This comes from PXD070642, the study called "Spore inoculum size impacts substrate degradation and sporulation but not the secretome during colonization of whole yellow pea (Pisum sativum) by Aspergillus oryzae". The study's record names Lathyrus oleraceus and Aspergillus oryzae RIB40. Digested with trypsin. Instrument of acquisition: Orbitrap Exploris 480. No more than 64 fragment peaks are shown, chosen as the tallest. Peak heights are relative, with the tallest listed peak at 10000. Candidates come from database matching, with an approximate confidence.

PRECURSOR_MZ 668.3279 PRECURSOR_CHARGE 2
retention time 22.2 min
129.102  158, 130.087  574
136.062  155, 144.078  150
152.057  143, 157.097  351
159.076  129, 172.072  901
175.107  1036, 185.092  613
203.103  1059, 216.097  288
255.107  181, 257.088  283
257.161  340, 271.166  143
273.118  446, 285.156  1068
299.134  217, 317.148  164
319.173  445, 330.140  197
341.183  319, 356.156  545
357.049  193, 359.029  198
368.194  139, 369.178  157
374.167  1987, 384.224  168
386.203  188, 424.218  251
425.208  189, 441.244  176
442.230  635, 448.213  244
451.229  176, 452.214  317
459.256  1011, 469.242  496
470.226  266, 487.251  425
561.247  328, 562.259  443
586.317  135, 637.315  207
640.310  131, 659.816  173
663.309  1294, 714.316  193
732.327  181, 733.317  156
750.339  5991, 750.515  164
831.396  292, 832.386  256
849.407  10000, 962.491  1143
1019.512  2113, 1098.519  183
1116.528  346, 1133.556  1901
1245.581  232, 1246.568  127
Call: TTNGIVSTNESGR
Probability correct: 99%
Theoretical neutral mass: 1334.6426 Da
Precursor error: -1.0 ppm
Bonds covered: 9 of 12
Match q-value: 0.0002
Fragment ions: 144.078 = internal-NG-CO, 172.072 = internal-NG, 175.107 = a2, 185.092 = b2-H2O, 203.103 = b2, 216.097 = internal-TN, 255.107 = internal-TNG-H2O, 273.118 = internal-TNG, 285.156 = internal-NGI, 299.134 = b3-H2O, 317.148 = b3, 319.173 = y3, 356.156 = b4-H2O, 374.167 = b4, 384.224 = internal-NGIV, 386.203 = internal-TNGI, 425.208 = y8 2+, 448.213 = y4, 459.256 = a5, 469.242 = b5-H2O, 470.226 = b5-NH3, 487.251 = b5, 562.259 = y5, 586.317 = b6, 659.816 = precursor-NH3 2+, 663.309 = y6, 732.327 = y7-H2O, 733.317 = y7-NH3, 750.339 = y7, 831.396 = y8-H2O, 832.386 = y8-NH3, 849.407 = y8, 962.491 = y9, 1019.512 = y10, 1116.528 = y11-NH3, 1133.556 = y11